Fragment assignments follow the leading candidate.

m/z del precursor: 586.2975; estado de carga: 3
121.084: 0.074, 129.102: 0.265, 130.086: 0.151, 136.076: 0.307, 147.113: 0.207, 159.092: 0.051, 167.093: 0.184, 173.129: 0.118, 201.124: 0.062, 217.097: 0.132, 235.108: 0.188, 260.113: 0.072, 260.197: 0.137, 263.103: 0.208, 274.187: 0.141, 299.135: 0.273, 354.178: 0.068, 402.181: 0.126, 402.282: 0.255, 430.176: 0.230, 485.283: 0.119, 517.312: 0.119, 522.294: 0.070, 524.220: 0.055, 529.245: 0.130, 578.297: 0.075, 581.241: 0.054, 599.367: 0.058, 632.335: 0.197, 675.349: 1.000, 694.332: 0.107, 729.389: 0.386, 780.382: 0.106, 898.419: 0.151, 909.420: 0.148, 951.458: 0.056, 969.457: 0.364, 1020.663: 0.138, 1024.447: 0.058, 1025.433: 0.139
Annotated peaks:
129.102: y1-H2O
130.086: y1-NH3
147.113: y1
299.135: int(PSN)
430.176: int(PSNM)
524.220: b5
529.245: int(PSNMV)
578.297: y5
581.241: b6
675.349: y6
694.332: b7
898.419: b9
951.458: b10-H2O
969.457: b10
Leading candidate: [Carbamidomethyl]-TGGNHGIGFAIPSNMVK
Estimated probability: 0.50
Other candidates: TGGNH[Carbamidomethyl]GIGFAIPSNMVK [0.20]; anything else [0.30]

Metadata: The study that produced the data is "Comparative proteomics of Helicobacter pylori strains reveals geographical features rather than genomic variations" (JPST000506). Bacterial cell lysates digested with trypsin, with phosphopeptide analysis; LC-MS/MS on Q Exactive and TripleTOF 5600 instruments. The sample: organism: Helicobacter pylori. Peptides were generated by digestion with trypsin.